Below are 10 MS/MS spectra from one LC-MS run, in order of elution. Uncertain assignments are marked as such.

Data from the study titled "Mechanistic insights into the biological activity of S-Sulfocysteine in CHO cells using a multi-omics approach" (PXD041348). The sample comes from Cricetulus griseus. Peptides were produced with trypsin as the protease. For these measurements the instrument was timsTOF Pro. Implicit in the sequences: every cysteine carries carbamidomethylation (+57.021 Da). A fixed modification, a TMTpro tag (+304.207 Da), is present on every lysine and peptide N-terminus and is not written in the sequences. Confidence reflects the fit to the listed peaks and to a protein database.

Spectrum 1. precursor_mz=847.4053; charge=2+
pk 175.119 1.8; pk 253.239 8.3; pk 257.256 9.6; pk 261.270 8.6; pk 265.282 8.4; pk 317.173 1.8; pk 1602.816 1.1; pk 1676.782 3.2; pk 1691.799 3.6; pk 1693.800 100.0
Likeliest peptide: EQGTGCWQGPNR
P(correct): 0.60
Alternative assignments: n/a
Fragment matches:
- 1693.800: parent
- 175.119: y1

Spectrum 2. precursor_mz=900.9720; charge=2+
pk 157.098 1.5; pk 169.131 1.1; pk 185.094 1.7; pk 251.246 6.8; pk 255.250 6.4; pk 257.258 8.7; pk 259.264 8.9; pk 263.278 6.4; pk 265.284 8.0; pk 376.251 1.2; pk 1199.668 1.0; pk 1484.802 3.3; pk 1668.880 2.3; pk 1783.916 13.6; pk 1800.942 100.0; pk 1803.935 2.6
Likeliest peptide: APVSRPDATPTSPSN
P(correct): 0.90
Alternative assignments: n/a
Modified residues: only the fixed ones
Elemental formula: C70[13C]7H126N20[15N]2O27
Calculated mass: 1799.9338 Da
Explained intensity: 62%
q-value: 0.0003
Fragment matches:
- 1800.942: parent
- 1484.802: b12
- 1668.880: b14
- 376.251: b1
- 1199.668: b9

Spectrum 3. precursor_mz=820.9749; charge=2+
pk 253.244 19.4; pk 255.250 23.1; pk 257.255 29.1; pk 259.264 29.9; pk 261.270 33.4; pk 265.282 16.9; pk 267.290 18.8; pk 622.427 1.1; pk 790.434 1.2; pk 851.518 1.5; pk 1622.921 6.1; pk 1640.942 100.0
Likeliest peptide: TQQQTELGK
P(correct): 0.60
Alternative assignments: n/a
Fragment matches:
- 1640.942: parent
- 851.518: y5
- 790.434: b4

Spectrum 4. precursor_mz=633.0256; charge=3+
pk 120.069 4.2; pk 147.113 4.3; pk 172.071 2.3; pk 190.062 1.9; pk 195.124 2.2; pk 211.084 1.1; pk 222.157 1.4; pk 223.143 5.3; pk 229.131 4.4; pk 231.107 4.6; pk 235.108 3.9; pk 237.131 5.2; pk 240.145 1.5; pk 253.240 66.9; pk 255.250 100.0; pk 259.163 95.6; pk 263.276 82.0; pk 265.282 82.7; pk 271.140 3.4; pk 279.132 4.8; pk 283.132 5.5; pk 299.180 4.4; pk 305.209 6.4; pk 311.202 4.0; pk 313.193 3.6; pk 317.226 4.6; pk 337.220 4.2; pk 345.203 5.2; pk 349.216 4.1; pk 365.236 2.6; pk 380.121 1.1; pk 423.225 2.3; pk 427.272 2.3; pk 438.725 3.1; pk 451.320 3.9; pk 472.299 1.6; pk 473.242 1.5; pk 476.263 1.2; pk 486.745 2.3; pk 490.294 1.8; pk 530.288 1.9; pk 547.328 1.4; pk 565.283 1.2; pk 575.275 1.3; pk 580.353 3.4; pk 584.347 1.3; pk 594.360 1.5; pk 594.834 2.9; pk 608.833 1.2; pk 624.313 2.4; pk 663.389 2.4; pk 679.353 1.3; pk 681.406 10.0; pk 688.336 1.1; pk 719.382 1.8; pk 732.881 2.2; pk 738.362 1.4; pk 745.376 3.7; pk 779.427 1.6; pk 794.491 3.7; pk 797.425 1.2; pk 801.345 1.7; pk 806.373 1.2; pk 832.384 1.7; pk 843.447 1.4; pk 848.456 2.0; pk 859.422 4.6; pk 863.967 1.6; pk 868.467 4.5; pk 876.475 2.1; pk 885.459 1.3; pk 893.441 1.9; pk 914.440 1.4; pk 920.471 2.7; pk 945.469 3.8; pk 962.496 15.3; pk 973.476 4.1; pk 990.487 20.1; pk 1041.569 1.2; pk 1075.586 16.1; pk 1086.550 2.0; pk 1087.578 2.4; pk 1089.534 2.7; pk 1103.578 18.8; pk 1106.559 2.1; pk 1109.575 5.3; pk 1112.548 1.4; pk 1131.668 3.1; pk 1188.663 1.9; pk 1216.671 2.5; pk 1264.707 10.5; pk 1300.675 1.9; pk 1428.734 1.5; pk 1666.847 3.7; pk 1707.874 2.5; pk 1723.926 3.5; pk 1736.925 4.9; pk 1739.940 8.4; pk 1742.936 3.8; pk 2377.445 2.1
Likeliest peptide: RDEGNNLLTEK
P(correct): 0.85
Alternative assignments: n/a
Modified residues: only the fixed ones
Elemental formula: C68[13C]14H139N19[15N]4O27
Calculated mass: 1896.0562 Da
Explained intensity: 14%
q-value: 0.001
Fragment matches:
- 990.487: b6
- 1103.578: b7
- 962.496: a6
- 681.406: y3
- 859.422: b5-NH3
- 973.476: b6-NH3
- 451.320: y1
- 745.376: b4-NH3
- 794.491: y4
- 580.353: y2
- 438.725: b5 2+
- 1216.671: b8
- 663.389: y3-H2O
- 486.745: b6-H2O 2+
- 1086.550: b7-NH3
- 1188.663: a8
- 1300.675: b9-NH3
- 1428.734: b10-H2O
- 608.833: b8 2+

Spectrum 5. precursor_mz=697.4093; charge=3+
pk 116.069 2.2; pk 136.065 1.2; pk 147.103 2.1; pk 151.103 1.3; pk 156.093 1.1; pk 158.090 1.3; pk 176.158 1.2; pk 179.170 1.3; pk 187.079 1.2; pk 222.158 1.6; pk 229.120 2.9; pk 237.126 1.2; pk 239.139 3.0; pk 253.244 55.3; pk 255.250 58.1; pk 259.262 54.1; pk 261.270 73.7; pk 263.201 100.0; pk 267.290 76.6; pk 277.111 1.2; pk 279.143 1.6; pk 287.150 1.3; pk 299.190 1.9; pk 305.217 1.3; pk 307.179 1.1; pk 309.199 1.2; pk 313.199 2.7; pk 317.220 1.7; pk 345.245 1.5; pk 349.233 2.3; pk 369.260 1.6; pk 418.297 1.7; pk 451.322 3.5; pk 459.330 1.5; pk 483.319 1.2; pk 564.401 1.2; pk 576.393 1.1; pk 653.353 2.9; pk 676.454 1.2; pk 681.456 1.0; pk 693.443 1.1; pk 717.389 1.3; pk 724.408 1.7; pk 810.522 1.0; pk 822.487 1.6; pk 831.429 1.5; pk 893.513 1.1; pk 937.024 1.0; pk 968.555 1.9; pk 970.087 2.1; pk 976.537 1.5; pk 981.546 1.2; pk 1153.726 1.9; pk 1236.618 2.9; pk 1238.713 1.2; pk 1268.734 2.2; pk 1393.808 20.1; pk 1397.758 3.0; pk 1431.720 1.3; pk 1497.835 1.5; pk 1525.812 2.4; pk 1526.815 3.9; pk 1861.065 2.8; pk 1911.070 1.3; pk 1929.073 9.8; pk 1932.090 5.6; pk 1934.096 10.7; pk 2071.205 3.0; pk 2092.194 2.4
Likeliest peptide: KVETSDEEIK
P(correct): 0.90
Alternative assignments: n/a
Modified residues: only the fixed ones
Elemental formula: C73[13C]21H159N15[15N]6O30
Calculated mass: 2089.2088 Da
Explained intensity: 4%
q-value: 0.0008
Fragment matches:
- 1526.815: b8
- 451.322: y1
- 1397.758: b7
- 1236.618: y8-H2O
- 1268.734: b6
- 369.260: b1 2+
- 822.487: y4
- 483.319: b3 2+
- 564.401: y2
- 693.443: y3

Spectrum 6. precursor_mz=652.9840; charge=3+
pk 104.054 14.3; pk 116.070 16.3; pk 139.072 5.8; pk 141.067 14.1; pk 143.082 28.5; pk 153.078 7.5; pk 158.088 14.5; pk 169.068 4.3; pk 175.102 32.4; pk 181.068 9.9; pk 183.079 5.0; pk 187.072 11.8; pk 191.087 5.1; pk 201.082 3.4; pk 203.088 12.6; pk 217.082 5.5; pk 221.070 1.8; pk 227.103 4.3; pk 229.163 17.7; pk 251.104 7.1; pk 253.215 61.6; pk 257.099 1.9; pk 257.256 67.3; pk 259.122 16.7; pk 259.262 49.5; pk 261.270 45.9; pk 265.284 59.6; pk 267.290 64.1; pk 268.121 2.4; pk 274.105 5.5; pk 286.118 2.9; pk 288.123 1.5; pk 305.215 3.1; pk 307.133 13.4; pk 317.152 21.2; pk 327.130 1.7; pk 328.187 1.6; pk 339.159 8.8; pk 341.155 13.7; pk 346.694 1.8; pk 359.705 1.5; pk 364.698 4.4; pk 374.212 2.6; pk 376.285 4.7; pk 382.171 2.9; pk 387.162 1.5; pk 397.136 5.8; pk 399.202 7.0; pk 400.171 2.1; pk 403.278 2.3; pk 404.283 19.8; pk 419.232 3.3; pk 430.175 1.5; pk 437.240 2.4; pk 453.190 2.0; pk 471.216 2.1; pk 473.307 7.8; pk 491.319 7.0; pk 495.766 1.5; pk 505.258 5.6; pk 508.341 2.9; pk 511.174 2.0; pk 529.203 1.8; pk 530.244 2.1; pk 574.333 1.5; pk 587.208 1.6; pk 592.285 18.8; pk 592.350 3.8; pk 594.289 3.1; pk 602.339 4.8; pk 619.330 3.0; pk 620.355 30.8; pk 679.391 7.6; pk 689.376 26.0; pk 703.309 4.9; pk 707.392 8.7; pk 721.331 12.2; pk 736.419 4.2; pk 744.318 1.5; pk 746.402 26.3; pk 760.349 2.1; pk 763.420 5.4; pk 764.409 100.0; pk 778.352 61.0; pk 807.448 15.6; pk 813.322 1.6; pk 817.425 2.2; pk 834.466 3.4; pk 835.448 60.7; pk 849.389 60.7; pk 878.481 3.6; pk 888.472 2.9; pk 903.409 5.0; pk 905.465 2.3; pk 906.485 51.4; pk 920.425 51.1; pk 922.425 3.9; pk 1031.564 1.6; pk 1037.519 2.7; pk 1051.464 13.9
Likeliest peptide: VSESGAAMAAGESMAQR
P(correct): 0.99
Alternative assignments: n/a
Modified residues: only the fixed ones
Elemental formula: C72[13C]7H134N22[15N]2O29S2
Calculated mass: 1955.9366 Da
Explained intensity: 50%
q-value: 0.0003
Fragment matches:
- 764.409: b5
- 778.352: y7
- 849.389: y8
- 835.448: b6
- 906.485: b7
- 920.425: y9
- 620.355: b3
- 143.082: internal-AA
- 746.402: b5-H2O
- 689.376: b4-H2O
- 404.283: b1
- 592.285: y5
- 807.448: a6
- 104.054: imm(M)
- 1051.464: y10
- 721.331: y6
- 187.072: internal-GE
- 707.392: b4
- 473.307: b2-H2O
- 679.391: a4
- 491.319: b2
- 505.258: y4
- 274.105: internal-ESG
- 217.082: internal-SE
- 903.409: y9-NH3
- 703.309: y6-H2O
- 602.339: b3-H2O
- 376.285: a1
- 736.419: a5
- 305.215: cleaved tag
- 888.472: b7-H2O
- 1037.519: b8
- 374.212: y3
- 760.349: y7-H2O

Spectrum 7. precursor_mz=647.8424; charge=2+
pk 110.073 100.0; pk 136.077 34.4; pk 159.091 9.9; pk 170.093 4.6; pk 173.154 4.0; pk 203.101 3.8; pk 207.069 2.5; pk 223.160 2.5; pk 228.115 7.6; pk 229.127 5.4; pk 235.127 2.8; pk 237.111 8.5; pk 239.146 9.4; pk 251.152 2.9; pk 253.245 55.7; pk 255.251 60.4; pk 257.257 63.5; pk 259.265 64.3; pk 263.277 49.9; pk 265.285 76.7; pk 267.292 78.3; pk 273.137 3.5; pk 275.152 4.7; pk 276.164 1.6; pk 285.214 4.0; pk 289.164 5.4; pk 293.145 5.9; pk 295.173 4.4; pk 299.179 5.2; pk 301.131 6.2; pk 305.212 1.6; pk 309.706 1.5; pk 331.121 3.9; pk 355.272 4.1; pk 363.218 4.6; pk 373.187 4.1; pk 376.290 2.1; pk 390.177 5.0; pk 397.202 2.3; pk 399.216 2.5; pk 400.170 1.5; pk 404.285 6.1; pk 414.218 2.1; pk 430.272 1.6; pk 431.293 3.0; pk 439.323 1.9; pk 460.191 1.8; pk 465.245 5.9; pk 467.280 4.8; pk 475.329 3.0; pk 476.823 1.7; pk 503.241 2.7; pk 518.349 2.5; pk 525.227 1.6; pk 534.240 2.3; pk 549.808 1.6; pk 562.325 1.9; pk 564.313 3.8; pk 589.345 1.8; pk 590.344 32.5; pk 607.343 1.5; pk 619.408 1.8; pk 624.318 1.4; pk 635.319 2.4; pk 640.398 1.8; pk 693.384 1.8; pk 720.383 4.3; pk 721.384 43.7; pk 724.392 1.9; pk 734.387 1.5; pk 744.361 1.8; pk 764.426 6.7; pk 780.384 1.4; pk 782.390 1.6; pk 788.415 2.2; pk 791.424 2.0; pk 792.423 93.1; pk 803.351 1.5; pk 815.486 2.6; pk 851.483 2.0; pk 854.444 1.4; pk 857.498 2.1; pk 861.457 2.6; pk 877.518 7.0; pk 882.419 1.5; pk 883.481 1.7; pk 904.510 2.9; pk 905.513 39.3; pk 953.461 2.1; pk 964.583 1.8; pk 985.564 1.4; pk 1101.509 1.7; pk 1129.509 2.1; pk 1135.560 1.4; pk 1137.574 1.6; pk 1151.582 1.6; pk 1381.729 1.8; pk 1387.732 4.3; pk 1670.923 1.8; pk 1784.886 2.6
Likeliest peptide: VADMALHYA
P(correct): 0.90
Alternative assignments: n/a
Modified residues: only the fixed ones
Elemental formula: C52[13C]7H92N12[15N]2O16S
Calculated mass: 1293.6712 Da
Explained intensity: 35%
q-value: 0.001
Fragment matches:
- 110.073: imm(H)
- 792.423: b5
- 721.384: b4
- 905.513: b6
- 136.077: imm(Y)
- 590.344: b3
- 877.518: a6
- 764.426: a5
- 404.285: b1
- 390.177: y3
- 475.329: b2
- 376.290: a1
- 305.212: cleaved tag

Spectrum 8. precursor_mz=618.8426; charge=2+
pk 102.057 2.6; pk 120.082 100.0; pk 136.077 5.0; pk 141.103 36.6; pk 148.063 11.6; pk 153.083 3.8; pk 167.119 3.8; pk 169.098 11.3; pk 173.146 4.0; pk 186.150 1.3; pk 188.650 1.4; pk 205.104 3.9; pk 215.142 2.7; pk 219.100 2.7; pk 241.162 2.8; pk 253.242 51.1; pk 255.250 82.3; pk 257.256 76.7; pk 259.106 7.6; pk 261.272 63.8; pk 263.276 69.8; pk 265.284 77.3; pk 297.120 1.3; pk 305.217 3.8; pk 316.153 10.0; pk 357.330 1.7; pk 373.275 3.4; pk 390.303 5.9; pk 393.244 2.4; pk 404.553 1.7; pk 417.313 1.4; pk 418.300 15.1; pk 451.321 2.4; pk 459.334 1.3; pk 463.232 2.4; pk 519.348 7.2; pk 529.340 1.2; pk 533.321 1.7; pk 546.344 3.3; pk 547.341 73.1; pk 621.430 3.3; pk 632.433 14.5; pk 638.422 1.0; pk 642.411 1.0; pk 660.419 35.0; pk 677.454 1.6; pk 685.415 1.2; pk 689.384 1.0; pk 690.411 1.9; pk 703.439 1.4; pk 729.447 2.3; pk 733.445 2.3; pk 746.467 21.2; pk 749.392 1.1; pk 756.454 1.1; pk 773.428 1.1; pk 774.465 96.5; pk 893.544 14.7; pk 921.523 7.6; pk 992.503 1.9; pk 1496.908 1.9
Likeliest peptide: IEINFPAE
P(correct): 0.99
Alternative assignments: n/a
Modified residues: only the fixed ones
Elemental formula: C51[13C]7H90N10[15N]2O17
Calculated mass: 1235.6722 Da
Explained intensity: 41%
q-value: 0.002
Fragment matches:
- 120.082: imm(F)
- 774.465: b4
- 547.341: b2
- 660.419: b3
- 418.300: b1
- 893.544: a5
- 632.433: a3
- 148.063: y1
- 316.153: y3
- 921.523: b5
- 519.348: a2
- 390.303: a1
- 305.217: cleaved tag
- 219.100: y2
- 529.340: b2-H2O
- 756.454: b4-H2O
- 642.411: b3-H2O

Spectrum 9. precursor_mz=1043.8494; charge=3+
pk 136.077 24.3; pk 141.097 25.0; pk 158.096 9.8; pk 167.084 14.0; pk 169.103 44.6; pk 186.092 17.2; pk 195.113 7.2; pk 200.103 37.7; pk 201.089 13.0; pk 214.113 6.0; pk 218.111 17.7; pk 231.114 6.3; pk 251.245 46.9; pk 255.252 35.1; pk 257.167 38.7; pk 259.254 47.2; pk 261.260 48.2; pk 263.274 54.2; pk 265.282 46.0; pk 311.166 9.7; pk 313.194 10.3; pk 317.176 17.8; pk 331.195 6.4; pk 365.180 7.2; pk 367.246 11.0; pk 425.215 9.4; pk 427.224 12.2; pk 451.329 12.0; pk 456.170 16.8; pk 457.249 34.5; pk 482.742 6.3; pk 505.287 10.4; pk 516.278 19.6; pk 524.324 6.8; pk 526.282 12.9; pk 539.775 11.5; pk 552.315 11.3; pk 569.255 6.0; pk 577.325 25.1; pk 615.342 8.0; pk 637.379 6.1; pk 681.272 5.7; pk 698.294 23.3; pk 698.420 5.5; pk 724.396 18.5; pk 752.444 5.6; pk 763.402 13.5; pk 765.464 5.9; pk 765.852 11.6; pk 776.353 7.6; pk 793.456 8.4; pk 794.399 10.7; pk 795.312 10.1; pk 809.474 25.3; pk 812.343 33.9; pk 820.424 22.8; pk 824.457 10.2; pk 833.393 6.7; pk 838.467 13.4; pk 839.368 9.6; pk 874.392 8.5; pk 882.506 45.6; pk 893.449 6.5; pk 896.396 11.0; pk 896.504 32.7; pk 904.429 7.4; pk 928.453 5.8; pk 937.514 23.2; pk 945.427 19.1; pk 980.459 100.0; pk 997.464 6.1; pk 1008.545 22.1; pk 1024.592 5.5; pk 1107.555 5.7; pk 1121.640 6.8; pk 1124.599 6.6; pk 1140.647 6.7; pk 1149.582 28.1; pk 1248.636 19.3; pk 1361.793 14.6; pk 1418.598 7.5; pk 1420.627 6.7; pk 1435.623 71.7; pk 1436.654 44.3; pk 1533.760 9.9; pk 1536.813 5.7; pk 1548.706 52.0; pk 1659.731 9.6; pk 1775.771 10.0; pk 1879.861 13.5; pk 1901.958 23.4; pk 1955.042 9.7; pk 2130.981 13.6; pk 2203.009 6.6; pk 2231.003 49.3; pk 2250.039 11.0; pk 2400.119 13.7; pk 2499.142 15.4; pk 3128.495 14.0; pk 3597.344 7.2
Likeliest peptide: GSQWGCPDNELENPPYVPAVVGGALQA
P(correct): 0.90
Alternative assignments: n/a
Modified residues: only the fixed ones
Elemental formula: C132[13C]7H210N34[15N]2O44S
Calculated mass: 3128.5198 Da
Explained intensity: 32%
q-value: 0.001
Fragment matches:
- 980.459: b6
- 1435.623: b10
- 1548.706: b11
- 2231.003: b17-NH3
- 882.506: y10
- 200.103: y2-H2O
- 577.325: b3
- 136.077: imm(Y)
- 698.294: internal-PDNELE
- 820.424: b5
- 516.278: y6
- 218.111: y2
- 456.170: internal-PDNE
- 2130.981: b16-H2O
- 763.402: b4
- 201.089: y2-NH3
- 1659.731: b12-H2O
- 615.342: y7
- 1418.598: b10-NH3
- 331.195: y3
- 569.255: internal-PDNEL

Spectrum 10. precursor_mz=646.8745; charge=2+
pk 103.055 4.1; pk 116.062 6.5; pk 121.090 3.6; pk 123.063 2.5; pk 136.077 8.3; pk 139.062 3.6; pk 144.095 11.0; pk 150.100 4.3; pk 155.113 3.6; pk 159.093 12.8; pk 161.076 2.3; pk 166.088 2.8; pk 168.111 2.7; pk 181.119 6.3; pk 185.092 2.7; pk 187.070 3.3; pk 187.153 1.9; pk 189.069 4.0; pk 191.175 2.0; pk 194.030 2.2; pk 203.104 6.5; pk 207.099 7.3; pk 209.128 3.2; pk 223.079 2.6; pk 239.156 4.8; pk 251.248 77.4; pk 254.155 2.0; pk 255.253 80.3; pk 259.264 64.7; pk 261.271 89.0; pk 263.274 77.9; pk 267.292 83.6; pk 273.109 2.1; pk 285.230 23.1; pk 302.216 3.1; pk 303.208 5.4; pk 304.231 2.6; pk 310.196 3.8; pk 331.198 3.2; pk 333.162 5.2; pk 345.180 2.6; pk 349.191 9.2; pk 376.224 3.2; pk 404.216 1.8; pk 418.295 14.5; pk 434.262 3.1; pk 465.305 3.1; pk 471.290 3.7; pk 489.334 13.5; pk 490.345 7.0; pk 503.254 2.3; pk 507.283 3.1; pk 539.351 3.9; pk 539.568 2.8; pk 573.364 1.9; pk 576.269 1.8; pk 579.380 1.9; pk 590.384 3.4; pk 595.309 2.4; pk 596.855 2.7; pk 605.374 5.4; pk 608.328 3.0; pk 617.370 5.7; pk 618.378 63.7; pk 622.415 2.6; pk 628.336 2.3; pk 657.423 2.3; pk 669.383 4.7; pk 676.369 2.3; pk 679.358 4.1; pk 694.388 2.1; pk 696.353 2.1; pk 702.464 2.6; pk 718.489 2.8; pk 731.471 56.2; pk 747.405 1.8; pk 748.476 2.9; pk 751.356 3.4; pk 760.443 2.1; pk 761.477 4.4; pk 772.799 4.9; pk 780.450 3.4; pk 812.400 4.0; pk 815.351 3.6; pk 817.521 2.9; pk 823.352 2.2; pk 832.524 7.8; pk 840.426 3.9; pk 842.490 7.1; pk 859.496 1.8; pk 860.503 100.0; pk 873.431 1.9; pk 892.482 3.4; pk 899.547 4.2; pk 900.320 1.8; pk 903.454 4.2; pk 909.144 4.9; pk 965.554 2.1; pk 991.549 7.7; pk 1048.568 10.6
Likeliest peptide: IAELEMGLL
P(correct): 0.98
Alternative assignments: n/a
Modified residues: only the fixed ones
Elemental formula: C52[13C]7H102N10[15N]2O17S
Calculated mass: 1291.7382 Da
Explained intensity: 25%
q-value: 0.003
Fragment matches:
- 860.503: b5
- 618.378: b3
- 731.471: b4
- 418.295: b1
- 489.334: b2
- 1048.568: b7
- 991.549: b6
- 842.490: b5-H2O
- 590.384: a3